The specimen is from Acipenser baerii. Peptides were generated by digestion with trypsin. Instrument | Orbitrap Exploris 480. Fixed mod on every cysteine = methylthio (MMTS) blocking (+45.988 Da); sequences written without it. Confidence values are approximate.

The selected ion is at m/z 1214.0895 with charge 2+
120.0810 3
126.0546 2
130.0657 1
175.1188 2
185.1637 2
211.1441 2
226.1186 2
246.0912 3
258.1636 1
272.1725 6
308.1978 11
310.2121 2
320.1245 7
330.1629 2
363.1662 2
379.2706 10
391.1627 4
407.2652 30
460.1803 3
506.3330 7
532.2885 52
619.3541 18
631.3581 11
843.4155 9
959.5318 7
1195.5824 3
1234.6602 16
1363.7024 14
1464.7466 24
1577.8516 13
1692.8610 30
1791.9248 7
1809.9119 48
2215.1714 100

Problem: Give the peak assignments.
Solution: 175.1188 is y1, 272.1725 is y2, 532.2885 is y4, 631.3581 is y5, 959.5318 is y8, 1234.6602 is y10, 1363.7024 is y11, 1464.7466 is y12, 1577.8516 is y13, 1692.8610 is y14, 1791.9248 is y15, 320.1245 is b3, 391.1627 is b4, 363.1662 is a4, 246.0912 is internal MN, 310.2121 is internal LVP, 120.0810 is Imm-F

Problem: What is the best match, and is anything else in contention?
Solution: FDGAMNVDLTEFQTNLVPYPR
Conf.: confident